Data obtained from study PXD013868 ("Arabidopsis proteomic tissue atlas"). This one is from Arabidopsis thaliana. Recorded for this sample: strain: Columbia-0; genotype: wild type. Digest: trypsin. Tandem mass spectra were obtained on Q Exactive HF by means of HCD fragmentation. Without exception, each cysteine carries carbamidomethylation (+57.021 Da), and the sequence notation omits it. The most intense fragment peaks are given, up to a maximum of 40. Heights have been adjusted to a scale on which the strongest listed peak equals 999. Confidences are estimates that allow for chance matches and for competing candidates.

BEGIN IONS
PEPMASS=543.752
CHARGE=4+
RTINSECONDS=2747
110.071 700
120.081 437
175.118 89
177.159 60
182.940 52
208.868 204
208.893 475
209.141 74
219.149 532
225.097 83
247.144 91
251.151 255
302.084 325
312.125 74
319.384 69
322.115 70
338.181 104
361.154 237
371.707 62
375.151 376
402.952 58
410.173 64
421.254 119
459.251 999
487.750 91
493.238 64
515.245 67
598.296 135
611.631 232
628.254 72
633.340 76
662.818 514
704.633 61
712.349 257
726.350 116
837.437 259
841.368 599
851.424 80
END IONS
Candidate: DSHSGQHVEYDQRPDVFR
Reliability: good, 90%
Alternative assignments: none
Mods: none; Theoretical neutral mass: 2170.9780 Da; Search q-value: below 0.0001; Measured neutral mass: 2170.979 Da; Stretches of unproven order: D1-S2, S4-H7, Y10-D11, Q12-R13, P14-D15, V16-F17
Peak assignments: 175.118: y1; 421.254: y3; 633.340: y5; 459.251: y7++; 598.296: y9++; 662.818: y10++; 712.349: y11++; 611.631: y15+++; 493.238: y16++++; 375.151: b7++; 628.254: b11++; 322.115: b3-H2O; 312.125: a3; 219.149: internal VF-CO; 225.097: internal SH; 247.144: internal VF; 110.071: imm H; 120.081: imm F